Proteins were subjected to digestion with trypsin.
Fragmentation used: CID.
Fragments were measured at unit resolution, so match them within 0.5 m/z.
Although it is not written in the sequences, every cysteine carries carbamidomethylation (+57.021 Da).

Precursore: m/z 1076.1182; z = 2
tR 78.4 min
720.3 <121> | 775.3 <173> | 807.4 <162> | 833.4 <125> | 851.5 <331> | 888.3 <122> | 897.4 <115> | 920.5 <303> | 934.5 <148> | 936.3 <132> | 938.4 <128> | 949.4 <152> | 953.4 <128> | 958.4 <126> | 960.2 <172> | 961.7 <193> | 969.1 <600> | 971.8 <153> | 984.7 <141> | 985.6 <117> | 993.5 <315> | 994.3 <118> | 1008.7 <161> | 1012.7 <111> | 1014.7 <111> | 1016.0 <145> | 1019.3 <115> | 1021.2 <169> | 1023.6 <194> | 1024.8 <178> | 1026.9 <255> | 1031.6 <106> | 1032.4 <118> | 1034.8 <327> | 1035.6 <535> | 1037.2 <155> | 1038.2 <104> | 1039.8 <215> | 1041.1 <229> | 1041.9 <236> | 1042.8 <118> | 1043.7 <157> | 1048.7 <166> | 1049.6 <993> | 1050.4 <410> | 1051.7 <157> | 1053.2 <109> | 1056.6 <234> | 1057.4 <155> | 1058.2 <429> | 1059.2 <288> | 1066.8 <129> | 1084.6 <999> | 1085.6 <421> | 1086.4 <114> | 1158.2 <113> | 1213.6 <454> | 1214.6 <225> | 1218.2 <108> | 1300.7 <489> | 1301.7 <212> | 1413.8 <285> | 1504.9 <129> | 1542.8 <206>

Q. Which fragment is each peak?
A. y_8 775.3 | y_9 888.3 | y_11 1084.6 | y_12 1213.6 | y_13 1300.7 | y_14 1413.8 | y_15 1542.8 | y_19 2+ 969.1 | b_8 851.5 | b_9 938.4 | b_14 1504.9 | b_7-H2O 720.3 | b_8-H2O 833.4 | b_10-H2O 1049.6 | b_9-H2O or y_18 2+ 920.5 | b_10-H2O iso1 1050.4 | y_11 iso1 1085.6 | y_12 iso1 1214.6 | y_13 iso1 1301.7

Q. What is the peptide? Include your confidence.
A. LTPLAIELSEPVIQGGLTTAK
Assignment confidence: almost certain, 99%

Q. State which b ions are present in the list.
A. b8, b9 and b14.

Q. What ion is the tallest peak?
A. m/z: 1084.6 | Ion: y_11 | Description: the last 11 residues (PVIQGGLTTAK), charge 1+

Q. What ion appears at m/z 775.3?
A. m/z 775.3, ion y_8, the last 8 residues (QGGLTTAK), charge 1+.